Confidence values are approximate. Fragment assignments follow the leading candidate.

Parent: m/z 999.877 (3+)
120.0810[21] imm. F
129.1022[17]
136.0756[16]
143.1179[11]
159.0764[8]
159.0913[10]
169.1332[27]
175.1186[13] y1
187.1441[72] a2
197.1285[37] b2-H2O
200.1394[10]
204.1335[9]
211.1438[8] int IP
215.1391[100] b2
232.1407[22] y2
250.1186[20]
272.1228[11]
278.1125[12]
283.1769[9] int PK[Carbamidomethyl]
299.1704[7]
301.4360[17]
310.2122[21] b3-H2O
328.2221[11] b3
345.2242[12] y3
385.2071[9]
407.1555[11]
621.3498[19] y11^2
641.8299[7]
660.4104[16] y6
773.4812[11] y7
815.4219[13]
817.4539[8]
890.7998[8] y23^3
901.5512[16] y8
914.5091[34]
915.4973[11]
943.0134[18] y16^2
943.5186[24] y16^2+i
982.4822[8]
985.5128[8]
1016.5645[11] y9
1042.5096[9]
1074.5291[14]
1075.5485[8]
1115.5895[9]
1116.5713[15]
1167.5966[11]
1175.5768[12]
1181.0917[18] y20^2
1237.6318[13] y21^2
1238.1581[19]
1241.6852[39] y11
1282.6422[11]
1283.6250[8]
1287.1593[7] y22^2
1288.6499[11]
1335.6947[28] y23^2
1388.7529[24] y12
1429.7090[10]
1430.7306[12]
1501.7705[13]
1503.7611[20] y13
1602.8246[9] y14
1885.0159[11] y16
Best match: TIIPVISQC[Carbamidomethyl]TPK[Carbamidomethyl]VDFPQDQLTTLIGR
ID confidence: 0.65
Next best: TIIPVISQC[Carbamidomethyl]TPKVD[Carbamidomethyl]FPQDQLTTLIGR - 0.05
The fragments leave the site open.

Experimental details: This sample is of Equus caballus origin. Experimental condition: material: embryo (conceptus). The protein sample was treated with trypsin for digestion. Data were collected with HCD fragmentation on Q Exactive HF.